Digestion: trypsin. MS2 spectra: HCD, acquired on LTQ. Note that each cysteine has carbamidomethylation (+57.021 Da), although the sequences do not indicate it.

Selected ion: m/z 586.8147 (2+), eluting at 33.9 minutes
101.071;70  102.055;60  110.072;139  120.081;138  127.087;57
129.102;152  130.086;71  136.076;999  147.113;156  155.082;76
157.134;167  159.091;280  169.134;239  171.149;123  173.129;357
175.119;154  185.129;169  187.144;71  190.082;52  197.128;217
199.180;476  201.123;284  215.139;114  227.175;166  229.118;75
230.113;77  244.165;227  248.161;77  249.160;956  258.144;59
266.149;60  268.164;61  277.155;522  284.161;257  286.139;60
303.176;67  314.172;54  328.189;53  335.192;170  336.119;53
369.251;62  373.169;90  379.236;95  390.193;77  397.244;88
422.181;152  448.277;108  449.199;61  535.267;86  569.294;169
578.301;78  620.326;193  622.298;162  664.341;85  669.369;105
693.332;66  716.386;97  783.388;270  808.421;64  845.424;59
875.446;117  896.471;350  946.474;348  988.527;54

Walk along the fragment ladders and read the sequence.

The precursor has m/z 586.8147 and charge 2+, which gives a neutral mass of 1171.615 Da.

From a start of water plus a proton (19.018), the y ions read from the C-terminal end:
y1 147.113: +128.095 = K
y2 248.161: +101.048 = T
y3 335.192: +87.031 = S
y4 448.277: +113.085 = L/I
y6 620.326: +172.049 = a mass that would fit D + G
y7 783.388: +163.062 = Y
y8 896.471: +113.083 = L/I
How far from the last y ion to MH+? 276.15 = a mass that would fit L/I + Y

What the steps support is <276.15>LY<172.049>LSTK; they leave the rest open. L = Leu or Ile.

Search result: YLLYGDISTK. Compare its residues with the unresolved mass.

276.15: YL, 276.147 by calculation
172.049: GD, 172.048 by calculation
Total: 1171.612 Da calculated, 1171.615 Da from the precursor.

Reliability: 99%
Assigned peaks:
147.11: y1
248.16: y2
335.19: y3
448.28: y4
620.33: y6
783.39: y7
896.47: y8
277.16: b2
129.10: y1-H2O
130.09: y1-NH3
249.16: a2
578.30: parent-NH3^2+
286.14: internal GDI
336.12: internal YGD
136.08: immonium Y